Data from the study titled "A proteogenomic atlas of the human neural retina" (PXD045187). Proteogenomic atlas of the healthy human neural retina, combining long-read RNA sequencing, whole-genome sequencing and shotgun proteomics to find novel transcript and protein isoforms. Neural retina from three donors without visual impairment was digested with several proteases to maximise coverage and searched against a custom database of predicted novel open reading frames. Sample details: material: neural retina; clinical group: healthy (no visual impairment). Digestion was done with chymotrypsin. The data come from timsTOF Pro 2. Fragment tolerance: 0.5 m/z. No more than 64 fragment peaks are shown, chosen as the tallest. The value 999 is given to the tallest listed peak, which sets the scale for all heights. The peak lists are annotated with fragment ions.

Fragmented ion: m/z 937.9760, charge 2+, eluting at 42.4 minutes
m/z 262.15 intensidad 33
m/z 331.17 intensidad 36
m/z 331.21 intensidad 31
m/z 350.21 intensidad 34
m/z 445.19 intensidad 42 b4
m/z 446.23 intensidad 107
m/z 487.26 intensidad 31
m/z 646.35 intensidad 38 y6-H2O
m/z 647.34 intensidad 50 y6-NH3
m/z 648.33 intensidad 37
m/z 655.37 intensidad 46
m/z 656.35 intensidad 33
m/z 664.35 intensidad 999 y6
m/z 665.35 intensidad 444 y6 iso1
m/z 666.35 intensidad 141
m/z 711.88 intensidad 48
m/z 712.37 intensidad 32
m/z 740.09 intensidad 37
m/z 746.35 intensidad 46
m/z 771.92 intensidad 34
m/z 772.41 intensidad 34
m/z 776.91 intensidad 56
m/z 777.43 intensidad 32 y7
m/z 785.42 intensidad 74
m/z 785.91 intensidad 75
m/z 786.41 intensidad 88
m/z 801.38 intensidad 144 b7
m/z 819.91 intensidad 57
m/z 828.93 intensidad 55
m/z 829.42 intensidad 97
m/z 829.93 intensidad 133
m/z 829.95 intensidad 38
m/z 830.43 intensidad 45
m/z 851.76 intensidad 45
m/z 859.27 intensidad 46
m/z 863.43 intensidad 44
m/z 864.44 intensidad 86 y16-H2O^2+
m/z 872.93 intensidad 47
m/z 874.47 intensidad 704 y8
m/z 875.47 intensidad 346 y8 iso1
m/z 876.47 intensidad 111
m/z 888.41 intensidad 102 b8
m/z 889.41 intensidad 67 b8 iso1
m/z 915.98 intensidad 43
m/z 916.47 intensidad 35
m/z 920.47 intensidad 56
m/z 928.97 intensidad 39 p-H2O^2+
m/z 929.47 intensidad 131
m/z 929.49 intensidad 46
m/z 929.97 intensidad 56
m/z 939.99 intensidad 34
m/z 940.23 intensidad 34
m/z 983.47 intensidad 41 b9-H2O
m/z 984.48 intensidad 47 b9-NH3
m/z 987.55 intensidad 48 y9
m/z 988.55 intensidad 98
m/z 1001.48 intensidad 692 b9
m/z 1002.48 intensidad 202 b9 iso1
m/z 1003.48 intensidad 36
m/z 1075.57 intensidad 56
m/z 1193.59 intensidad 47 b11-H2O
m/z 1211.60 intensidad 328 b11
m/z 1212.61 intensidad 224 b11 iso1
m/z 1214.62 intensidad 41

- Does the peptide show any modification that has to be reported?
  No.

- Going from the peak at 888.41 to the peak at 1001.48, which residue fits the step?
  Taking the difference yields 113.07, in agreement with leucine or isoleucine (L/I), residue mass 113.08.

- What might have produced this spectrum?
  EGEESRISLPLPNFSSL
Confidence: confident, 99%

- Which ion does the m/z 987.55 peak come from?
  The peak at m/z 987.55 belongs to y9, i.e. the last 9 residues (LPLPNFSSL), charge 1+.

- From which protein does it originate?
  Vimentin (VIM, P08670), residues 405 to 421.

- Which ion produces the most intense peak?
  The ion observed at m/z 664.35 is y6. It represents the last 6 residues (PNFSSL), charge 1+.

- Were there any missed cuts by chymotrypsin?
  Missed cleavages: 1; C-terminal to F14.